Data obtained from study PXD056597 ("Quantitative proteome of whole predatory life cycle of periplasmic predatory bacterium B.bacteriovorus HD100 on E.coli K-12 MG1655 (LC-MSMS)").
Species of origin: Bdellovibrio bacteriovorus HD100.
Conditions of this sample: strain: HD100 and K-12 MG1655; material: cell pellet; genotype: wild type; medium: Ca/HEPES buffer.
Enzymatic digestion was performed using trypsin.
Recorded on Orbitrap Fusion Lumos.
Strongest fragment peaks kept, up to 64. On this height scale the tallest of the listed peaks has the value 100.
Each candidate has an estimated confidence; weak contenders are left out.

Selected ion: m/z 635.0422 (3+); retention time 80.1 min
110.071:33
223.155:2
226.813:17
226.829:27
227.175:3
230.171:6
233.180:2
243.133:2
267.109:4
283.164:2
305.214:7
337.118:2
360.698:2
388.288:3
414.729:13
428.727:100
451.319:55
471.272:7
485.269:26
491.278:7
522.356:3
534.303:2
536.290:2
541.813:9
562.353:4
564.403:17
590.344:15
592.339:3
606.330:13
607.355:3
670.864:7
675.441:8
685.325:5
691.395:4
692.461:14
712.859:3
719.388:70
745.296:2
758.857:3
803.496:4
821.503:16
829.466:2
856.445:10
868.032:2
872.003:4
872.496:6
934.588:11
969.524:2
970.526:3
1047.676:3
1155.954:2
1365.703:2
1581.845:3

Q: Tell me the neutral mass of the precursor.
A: With 1.00728 as the proton mass, (m/z − 1.00728) × 3 = 1902.105 Da.

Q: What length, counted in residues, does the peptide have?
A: Peptide length = 11 residues.

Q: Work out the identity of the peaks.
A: y1 +K(+304.21) at 451.319 | y2 +I at 564.403 | y3 +Q at 692.461 | y4 +E at 821.503 | y5 +L at 934.588 | y6 +L at 1047.676 | b2 +(+304.21)-EG at 491.278 | b3 +V at 590.344 | b4 +E at 719.388 | b5 +H at 856.445 | b5 2+ at 428.727 | b6 +L at 969.524 | b6 2+ at 485.269 | b7 2+ +L at 541.813 | b8 2+ +E at 606.330 | y3-NH3 at 675.441 | y4-H2O at 803.496 | a3 at 562.353 | a4 at 691.395 | int(LL) at 227.175 | int(LE) at 243.133 | int(EH) at 267.109 | H immonium at 110.071 | tag ion at 305.214 | b6 isotope at 970.526

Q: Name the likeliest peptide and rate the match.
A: (+304.21)-EGVEHLLEQIK(+304.21) (near certain, 99%)

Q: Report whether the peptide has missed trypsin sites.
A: No missed cleavages.

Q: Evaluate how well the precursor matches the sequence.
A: The calculated m/z is 635.0430, so the error is -1.3 ppm.

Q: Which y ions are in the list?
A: y1, y2, y3, y4, y5 and y6.